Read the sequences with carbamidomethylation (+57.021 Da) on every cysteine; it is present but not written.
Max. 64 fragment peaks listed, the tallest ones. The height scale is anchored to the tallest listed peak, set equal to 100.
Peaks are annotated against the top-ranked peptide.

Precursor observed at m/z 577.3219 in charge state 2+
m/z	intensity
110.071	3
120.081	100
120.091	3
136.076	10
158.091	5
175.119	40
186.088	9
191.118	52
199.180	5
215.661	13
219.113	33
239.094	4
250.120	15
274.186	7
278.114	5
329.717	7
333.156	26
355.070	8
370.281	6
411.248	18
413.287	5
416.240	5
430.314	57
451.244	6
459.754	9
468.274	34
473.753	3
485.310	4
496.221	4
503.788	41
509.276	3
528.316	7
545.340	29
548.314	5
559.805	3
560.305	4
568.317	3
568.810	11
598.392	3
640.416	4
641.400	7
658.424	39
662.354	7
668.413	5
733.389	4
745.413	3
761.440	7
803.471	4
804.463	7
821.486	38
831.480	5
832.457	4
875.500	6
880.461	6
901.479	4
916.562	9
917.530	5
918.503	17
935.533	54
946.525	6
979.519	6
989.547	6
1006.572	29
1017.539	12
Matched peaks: immonium F at 120.081, y3 at 430.314, y7 at 935.533, a2 at 191.118, y8++ at 503.788, y1 at 175.119, y5 at 658.424, y6 at 821.486, y7++ at 468.274, b2 at 219.113, y8 at 1006.572, y4 at 545.340, b3 at 333.156, y6++ at 411.248, y7-NH3 at 918.503, int. NY-CO at 250.120, p-NH3++ at 568.810, immonium Y at 136.076, y7-NH3++ at 459.754, int. AN at 186.088, y5-NH3 at 641.400, y6-NH3 at 804.463, y5++ at 329.717, y2 at 274.186, y4-NH3 at 528.316, y8-NH3 at 989.547, b7 at 880.461, b8 at 979.519, y3-NH3 at 413.287, y1-NH3 at 158.091, y7-H2O at 917.530, int. NY at 278.114, b4 at 496.221, y6-H2O at 803.471, y5-H2O at 640.416, p-H2O++ at 568.317
Top hit: FANYIDK[+28.0313]VR (probable, 90%)
Modifications: dimethylation on K7
Calculated monoisotopic mass: 1152.6291 Da
Error: +0.1 ppm
Matched intensity: 83%
Backbone bonds with an ion: 8 of 8
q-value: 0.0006
Taxon: Mus musculus
Order not shown by the fragments: none

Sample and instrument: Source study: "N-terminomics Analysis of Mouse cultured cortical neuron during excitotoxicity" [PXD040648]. The sample was obtained from Mus musculus. Conditions of this sample: strain: C57BL/6; material: primary cortical neurons (embryonic, 7 days in vitro); medium: neurobasal medium with B27; extract: N-terminal peptide enrichment (TAILS); fraction: fraction 2. Proteins were cut into peptides with trypsin. Spectra were recorded on LTQ Orbitrap using HCD fragmentation.